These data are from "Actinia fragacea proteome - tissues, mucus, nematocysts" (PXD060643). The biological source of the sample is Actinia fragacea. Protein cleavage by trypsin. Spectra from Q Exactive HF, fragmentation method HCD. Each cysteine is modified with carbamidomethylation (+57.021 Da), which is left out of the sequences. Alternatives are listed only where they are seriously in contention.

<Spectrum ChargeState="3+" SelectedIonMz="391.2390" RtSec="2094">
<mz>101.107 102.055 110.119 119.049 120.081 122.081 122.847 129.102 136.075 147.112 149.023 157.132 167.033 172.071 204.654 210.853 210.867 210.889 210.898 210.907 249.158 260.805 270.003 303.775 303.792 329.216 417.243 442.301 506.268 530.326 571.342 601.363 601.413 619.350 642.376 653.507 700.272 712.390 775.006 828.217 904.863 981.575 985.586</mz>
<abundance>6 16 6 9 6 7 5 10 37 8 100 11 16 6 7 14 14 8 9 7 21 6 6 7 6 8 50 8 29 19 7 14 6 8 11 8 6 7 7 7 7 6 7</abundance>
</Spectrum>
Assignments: y1 (147.112), y4 (417.243), y5 (530.326), y6 (601.363), b3 (329.216), b4 (442.301), b5 (571.342), b6 (642.376), y1-H2O (129.102), y7-H2O (712.390), a1 (101.107), immonium E (102.055)
Sequences that fit:
#1 KTVLEALGNVK (99%)
Chemical formula: C52H94N14O16 | Calculated mass: 1170.6972 Da | Intensity explained: 29% | Backbone bonds with an ion: 6 of 10 | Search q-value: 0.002 | Neutral mass: 1170.695 Da | Cleavage: one end was not made by the enzyme